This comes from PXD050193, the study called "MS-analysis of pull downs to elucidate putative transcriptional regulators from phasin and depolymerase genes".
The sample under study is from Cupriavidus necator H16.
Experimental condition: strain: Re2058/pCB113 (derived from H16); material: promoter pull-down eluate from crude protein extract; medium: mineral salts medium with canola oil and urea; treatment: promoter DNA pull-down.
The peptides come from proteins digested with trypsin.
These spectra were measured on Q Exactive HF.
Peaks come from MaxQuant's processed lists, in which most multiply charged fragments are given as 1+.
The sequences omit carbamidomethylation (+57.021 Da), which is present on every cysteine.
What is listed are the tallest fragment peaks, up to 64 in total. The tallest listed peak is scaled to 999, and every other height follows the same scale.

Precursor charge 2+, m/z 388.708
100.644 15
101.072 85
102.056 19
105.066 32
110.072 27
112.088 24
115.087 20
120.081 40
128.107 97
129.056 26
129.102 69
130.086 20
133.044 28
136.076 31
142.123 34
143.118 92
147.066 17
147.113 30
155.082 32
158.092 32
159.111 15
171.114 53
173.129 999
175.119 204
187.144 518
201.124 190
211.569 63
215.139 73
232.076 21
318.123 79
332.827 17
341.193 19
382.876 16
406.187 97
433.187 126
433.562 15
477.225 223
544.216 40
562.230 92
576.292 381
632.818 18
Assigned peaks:
imm(R-NH3) 112.09
imm(C(cam)) 133.04
internal VA-CO 143.12
y1-NH3 158.09
internal VA 171.11
a2 173.13
y1 175.12
b2 201.12
internal AC 232.08
y2-NH3 318.12
y3 406.19
y4 477.23
y5 576.29
Top hit: SIVAACR
Reliability: strong, 90%
Other contenders: n/a
Bond coverage: 4 of 6; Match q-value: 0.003; Species: Cupriavidus necator; Order taken from the database: S1-I2, A5-C6